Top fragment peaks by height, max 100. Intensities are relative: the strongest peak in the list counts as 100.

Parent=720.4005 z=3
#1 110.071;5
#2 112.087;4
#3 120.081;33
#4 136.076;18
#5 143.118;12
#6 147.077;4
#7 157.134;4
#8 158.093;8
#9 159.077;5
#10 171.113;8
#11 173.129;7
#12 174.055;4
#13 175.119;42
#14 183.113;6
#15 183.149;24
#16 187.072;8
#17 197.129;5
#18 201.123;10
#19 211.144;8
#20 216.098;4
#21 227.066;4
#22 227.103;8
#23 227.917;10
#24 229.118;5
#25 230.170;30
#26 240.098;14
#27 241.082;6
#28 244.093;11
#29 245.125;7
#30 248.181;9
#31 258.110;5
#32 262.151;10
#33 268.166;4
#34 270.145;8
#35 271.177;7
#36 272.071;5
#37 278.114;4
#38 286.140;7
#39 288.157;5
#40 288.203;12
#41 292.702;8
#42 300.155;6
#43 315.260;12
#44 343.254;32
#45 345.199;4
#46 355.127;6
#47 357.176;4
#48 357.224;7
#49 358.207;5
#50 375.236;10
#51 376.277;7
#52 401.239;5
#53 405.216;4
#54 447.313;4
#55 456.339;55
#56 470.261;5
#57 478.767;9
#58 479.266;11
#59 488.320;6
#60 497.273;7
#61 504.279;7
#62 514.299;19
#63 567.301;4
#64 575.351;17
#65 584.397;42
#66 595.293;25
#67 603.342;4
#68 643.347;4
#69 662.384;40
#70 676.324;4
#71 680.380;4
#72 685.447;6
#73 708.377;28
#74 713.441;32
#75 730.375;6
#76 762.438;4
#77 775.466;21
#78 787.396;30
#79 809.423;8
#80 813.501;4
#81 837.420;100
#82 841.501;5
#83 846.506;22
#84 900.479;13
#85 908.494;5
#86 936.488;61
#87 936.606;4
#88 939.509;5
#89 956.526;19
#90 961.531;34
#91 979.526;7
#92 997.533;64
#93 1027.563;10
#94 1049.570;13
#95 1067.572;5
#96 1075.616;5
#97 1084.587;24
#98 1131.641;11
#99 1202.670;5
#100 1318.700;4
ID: (+229.16)-DSYIEVLLPLGSEPELR (0.99)
Mods: a TMT 6/10/11-plex tag on the N-terminus
Molecular formula: C95[13C]4H160N21[15N]O31
Explained intensity: 40%
Cleavages seen: 14 of 16
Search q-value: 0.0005
Source protein: Acyl-coenzyme A thioesterase 9, mitochondrial (ACOT9, Q9Y305)
Species: Homo sapiens
Measured neutral mass: 2158.180 Da
Stretches of unproven order: S2-Y3, P14-E15
Interpreted peaks: 175.119 -> y1, 288.203 -> y2, 514.299 -> y4, 643.347 -> y5, 730.375 -> y6, 787.396 -> y7, 900.479 -> y8, 997.533 -> y9, 345.199 -> b1, 595.293 -> b3, 708.377 -> b4, 837.420 -> b5, 936.488 -> b6, 1049.570 -> b7, 158.093 -> y1-NH3, 271.177 -> y2-NH3, 497.273 -> y4-NH3, 357.176 -> y6-NH3++, 979.526 -> y9-H2O, 567.301 -> a3, 680.380 -> a4, 809.423 -> a5, 908.494 -> a6, 268.166 -> int. PLG, 112.087 -> immonium R-NH3, 136.076 -> immonium Y, 230.170 -> cleaved tag
Another precursor seems to contribute: (+229.16)-IIQEQDAGLDALSSIISR, 3+, precursor 720.07. Ions: 262.151 -> y2, 375.236 -> y3, 456.339 -> b2, 488.320 -> y4, 575.351 -> y5, 584.397 -> b3, 662.384 -> y6, 713.441 -> b4, 775.466 -> y7, 841.501 -> b5, 846.506 -> y8, 956.526 -> b6, 961.531 -> y9, 1027.563 -> b7, 1084.587 -> b8, 1131.641 -> y11, 1202.670 -> y12

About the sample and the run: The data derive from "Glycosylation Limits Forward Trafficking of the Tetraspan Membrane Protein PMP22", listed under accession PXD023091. The sample comes from Homo sapiens. Conditions of this sample: strain: HEK293; material: cell lysate; treatment: anti-myc co-immunoprecipitation (PMP22 bait); extract: anti-myc immunoprecipitate; method: TMT 6-plex, MudPIT LC-MS/MS. Protein cleavage by trypsin. For these spectra the fragmentation method was HCD.